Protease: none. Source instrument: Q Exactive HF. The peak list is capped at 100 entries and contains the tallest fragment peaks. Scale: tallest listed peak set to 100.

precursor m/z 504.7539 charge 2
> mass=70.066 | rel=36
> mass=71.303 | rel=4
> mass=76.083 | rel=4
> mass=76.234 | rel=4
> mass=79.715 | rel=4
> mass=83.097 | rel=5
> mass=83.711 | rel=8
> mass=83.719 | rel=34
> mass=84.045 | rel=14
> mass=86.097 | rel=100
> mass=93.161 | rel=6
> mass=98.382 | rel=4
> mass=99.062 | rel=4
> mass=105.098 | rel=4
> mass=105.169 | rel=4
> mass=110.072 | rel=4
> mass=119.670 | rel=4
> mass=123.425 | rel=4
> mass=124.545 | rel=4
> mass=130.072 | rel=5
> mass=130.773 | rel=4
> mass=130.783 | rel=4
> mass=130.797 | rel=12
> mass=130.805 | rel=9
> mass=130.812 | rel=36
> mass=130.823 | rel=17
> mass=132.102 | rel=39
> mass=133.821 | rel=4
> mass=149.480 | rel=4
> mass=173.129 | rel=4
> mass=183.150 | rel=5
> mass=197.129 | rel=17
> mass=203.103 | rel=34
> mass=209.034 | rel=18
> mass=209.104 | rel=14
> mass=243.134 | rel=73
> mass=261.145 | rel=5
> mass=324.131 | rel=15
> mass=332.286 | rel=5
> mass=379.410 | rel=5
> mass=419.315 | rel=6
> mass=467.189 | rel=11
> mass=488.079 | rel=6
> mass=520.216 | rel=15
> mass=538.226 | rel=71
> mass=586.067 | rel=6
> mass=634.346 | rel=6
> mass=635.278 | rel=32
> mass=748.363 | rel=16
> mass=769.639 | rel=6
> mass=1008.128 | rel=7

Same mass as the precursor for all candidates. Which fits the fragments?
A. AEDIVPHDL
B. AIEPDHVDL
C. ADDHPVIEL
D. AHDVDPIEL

Answer: D
Count the b and y ions that match: 1 for A, 1 for B, 4 for C and 7 for D.

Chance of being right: 99%
Peak labels:
imm. P 70.07
imm. E-H2O 84.05
imm. L/I 86.10
imm. H 110.07
y_1 132.10
b_2 209.10
y_2-H2O 243.13
y_2 261.15
b_3 324.13
int. HDVD 467.19
b_5-H2O 520.22
b_5 538.23
b_6 635.28
b_7 748.36